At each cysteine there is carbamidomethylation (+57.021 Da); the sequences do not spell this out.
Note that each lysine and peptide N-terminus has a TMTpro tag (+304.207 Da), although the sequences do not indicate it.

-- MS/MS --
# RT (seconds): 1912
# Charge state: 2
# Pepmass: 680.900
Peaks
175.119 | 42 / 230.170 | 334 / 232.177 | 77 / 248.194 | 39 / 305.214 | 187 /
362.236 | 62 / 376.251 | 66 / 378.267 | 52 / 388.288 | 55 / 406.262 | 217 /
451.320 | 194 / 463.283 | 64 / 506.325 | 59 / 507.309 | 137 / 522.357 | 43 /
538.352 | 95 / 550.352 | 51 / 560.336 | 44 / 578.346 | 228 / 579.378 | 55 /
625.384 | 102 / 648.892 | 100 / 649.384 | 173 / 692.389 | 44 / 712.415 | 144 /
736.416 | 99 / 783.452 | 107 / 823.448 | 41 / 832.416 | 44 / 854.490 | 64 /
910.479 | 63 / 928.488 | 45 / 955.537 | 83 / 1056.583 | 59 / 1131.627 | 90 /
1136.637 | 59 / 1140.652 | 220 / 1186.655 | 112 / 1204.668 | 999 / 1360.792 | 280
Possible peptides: {"TTAASSSK": 0.99}
Formula: C45[13C]14H103N11[15N]4O20
Calculated monoisotopic mass: 1359.7855 Da
Protein match: Formin-binding protein 4 (Fnbp4, Q6ZQ03)
Residues: 287-294
Protein's organism: Mus musculus
Order not fixed by the main ion series: none
Fragment assignments:
451.320 y1
538.352 y2
625.384 y3
712.415 y4
783.452 y5
854.490 y6
955.537 y7
406.262 b1
507.309 b2
578.346 b3
649.384 b4
736.416 b5
823.448 b6
910.479 b7
560.336 b3-H2O
378.267 a1
550.352 a3
1360.792 precursor
305.214 intact tag

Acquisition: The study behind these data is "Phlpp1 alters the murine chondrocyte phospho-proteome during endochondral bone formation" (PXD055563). Sampled organism(s): Mus musculus. Recorded for this sample: material: chondrocytes; extract: total protein (unenriched); fraction: 06. Protease for the digest: trypsin. Measured on Orbitrap Fusion Lumos.